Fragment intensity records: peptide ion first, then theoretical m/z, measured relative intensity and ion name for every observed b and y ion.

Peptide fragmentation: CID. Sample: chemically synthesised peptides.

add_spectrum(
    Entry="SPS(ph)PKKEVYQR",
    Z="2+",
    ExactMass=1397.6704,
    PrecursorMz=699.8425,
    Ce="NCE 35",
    ions=[(524.301, 999, "y8++"), (607.800, 609, "y9++"), (1047.595, 170, "y8+"), (822.447, 160, "y6+"), (565.309, 80, "y4+"), (656.326, 70, "y10++"), (475.775, 60, "y7++"), (466.241, 50, "y3+"), (577.238, 30, "b5+"), (694.352, 30, "y5+"), (467.226, 20, "b8++"), (303.178, 10, "y2+"), (352.090, 10, "b3+"), (411.727, 10, "y6++")]
)

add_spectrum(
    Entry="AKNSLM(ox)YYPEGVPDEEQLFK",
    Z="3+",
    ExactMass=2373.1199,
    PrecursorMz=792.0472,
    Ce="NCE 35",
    ions=[(1005.489, 999, "y8+"), (685.326, 500, "b12++"), (503.248, 470, "y8++"), (694.341, 360, "y12++"), (987.460, 290, "b8+"), (1369.646, 140, "b12+"), (824.397, 110, "b7+"), (661.334, 90, "b6+"), (775.872, 90, "y13++"), (494.234, 70, "b8++"), (1387.674, 70, "y12+"), (635.792, 60, "b11++"), (645.814, 60, "y11++"), (664.366, 60, "y5+"), (607.282, 50, "b10++"), (908.436, 50, "y7+"), (1114.514, 50, "b19++"), (1161.579, 50, "y10+"), (454.722, 40, "y7++"), (552.782, 40, "y9++"), (857.404, 30, "y14++"), (930.922, 30, "y15++"), (1030.980, 30, "y17++"), (294.181, 20, "y2+"), (314.182, 20, "b3+"), (514.298, 20, "b5+"), (535.324, 20, "y4+"), (542.760, 20, "b9++"), (581.293, 20, "y10++"), (733.853, 20, "b13++"), (984.438, 20, "b17++"), (1088.001, 20, "y18++"), (1104.557, 20, "y9+"), (1213.556, 20, "b10+"), (1270.577, 20, "b11+"), (1290.621, 20, "y11+"), (401.214, 10, "b4+"), (407.265, 10, "y3+"), (412.702, 10, "b7++"), (920.409, 10, "b16++"), (1084.513, 10, "b9+")]
)

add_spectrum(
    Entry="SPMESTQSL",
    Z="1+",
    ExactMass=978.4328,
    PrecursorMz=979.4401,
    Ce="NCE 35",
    ions=[(761.313, 999, "b7+"), (848.345, 609, "b8+"), (445.175, 390, "b4+"), (532.207, 210, "b5+"), (633.255, 200, "b6+"), (795.355, 180, "y7+"), (664.315, 120, "y6+"), (892.408, 60, "y8+"), (347.193, 40, "y3+"), (535.272, 40, "y5+"), (448.240, 30, "y4+"), (316.133, 20, "b3+")]
)

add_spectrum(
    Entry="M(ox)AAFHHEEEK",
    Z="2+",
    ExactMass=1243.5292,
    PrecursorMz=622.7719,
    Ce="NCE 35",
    ions=[(969.388, 999, "b8+"), (513.736, 390, "y8++"), (808.358, 330, "y6+"), (574.244, 300, "b5+"), (955.427, 280, "y7+"), (671.299, 270, "y5+"), (549.719, 230, "b9++"), (219.080, 190, "b2+"), (405.198, 180, "y3+"), (1026.464, 170, "y8+"), (290.117, 140, "b3+"), (1098.431, 130, "b9+"), (534.241, 120, "y4+"), (711.303, 110, "b6+"), (840.346, 110, "b7+"), (478.217, 100, "y7++"), (437.185, 80, "b4+"), (276.155, 70, "y2+"), (549.254, 70, "y9++"), (1097.501, 70, "y9+"), (356.155, 50, "b6++")]
)

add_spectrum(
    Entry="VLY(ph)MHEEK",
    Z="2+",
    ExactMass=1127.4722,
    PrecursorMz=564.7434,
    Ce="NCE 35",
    ions=[(916.327, 999, "y6+"), (515.209, 380, "y7++"), (458.667, 360, "y6++"), (673.297, 240, "y5+"), (456.189, 220, "b3+"), (542.257, 220, "y4+"), (853.331, 140, "b6+"), (982.374, 130, "b7+"), (213.160, 120, "b2+"), (724.289, 80, "b5+"), (405.198, 60, "y3+"), (1029.411, 60, "y7+"), (276.155, 40, "y2+"), (491.691, 30, "b7++"), (587.230, 30, "b4+"), (271.632, 10, "y4++")]
)

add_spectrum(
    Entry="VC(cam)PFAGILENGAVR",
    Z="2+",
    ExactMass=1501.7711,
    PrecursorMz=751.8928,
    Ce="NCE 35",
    ions=[(622.343, 999, "y12++"), (1243.679, 350, "y12+"), (928.521, 170, "y9+"), (758.416, 130, "y7+"), (645.331, 110, "y6+"), (575.265, 90, "b5+"), (858.454, 70, "b8+"), (999.558, 70, "y10+"), (260.106, 60, "b2+"), (516.289, 60, "y5+"), (702.359, 60, "y13++"), (987.497, 40, "b9+"), (632.286, 30, "b6+"), (871.500, 30, "y8+"), (402.246, 20, "y4+"), (504.228, 20, "b4+"), (745.370, 20, "b7+"), (1328.667, 20, "b13+"), (274.187, 10, "y2+"), (1101.540, 10, "b10+"), (1146.627, 10, "y11+"), (1229.598, 10, "b12+")]
)

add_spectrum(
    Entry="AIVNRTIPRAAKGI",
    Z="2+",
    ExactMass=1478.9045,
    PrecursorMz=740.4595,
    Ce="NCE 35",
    ions=[(646.401, 999, "b12++"), (674.912, 833, "b13++"), (712.446, 833, "y7+"), (926.578, 721, "y9+"), (768.473, 444, "b7+"), (511.317, 389, "b9++"), (598.865, 333, "y11++"), (655.389, 278, "b6+"), (825.531, 278, "y8+"), (554.341, 222, "b5+"), (582.354, 166, "b11++"), (704.941, 166, "y13++"), (541.843, 111, "y10++"), (615.394, 111, "y6+"), (648.399, 111, "y12++"), (1021.627, 111, "b9+"), (459.293, 55, "y5+")]
)

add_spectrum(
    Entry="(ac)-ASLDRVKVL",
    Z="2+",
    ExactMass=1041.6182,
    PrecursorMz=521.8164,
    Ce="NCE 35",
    ions=[(456.269, 999, "b8++"), (465.293, 480, "y8++"), (812.462, 420, "b7+"), (684.367, 400, "b6+"), (729.462, 400, "y6+"), (231.170, 120, "y2+"), (421.777, 110, "y7++"), (614.435, 90, "y5+"), (365.235, 70, "y6++"), (585.299, 60, "b5+"), (201.087, 50, "b2+"), (307.721, 50, "y5++"), (314.171, 40, "b3+"), (342.687, 40, "b6++"), (359.265, 40, "y3+"), (458.334, 40, "y4+"), (842.546, 40, "y7+"), (929.578, 40, "y8+"), (911.531, 30, "b8+"), (406.735, 20, "b7++"), (429.198, 20, "b4+")]
)